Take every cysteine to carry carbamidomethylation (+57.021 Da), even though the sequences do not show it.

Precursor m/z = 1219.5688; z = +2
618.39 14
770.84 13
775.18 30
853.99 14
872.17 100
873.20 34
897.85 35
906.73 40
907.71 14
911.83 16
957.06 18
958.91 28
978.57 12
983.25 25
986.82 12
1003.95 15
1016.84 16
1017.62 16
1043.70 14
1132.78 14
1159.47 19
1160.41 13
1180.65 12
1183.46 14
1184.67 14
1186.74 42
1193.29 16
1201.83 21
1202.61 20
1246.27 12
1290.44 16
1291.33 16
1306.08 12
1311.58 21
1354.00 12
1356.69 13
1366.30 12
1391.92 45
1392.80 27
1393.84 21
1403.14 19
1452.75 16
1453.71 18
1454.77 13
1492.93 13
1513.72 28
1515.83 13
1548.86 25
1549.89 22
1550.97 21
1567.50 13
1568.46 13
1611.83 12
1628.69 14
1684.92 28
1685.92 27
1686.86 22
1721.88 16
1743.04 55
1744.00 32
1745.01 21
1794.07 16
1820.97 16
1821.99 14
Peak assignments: 1513.72 y14, 1311.58 y12, 1453.71 b13-NH3, 1721.88 b15, 1820.97 b16, 1452.75 b13-H2O, 618.39 y6, 1628.69 y15, 1821.99 b16 13C, 1454.77 b13-NH3 13C, 1356.69 b12
Possible sequences: {"IVELEILDSDNDNNHVGVDGDR": "fairly high, 90%"}
Modified residues: none | Elemental formula: C100H160N30O41 | Precursor error: -5.2 ppm | Matched intensity: 14% | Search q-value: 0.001 | Observed mass: 2437.123 Da | Residues the ladder does not order: I1-L7, S9-D10, N11-D12, N13-H15, G17-R22

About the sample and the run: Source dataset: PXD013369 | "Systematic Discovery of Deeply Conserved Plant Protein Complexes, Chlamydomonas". Organism of origin: Chlamydomonas reinhardtii. Conditions of this sample: run type: fraction series; strain: UTEX 2337 (cell wall-less); material: whole cells; extract: nuclear extract (CelLytic PN kit); method: size exclusion fractionation (BioSep-SEC-s4000), Orbitrap Fusion; fraction: 34. Digestion was done with trypsin. MS2 resolution: low (0.5 m/z tolerance).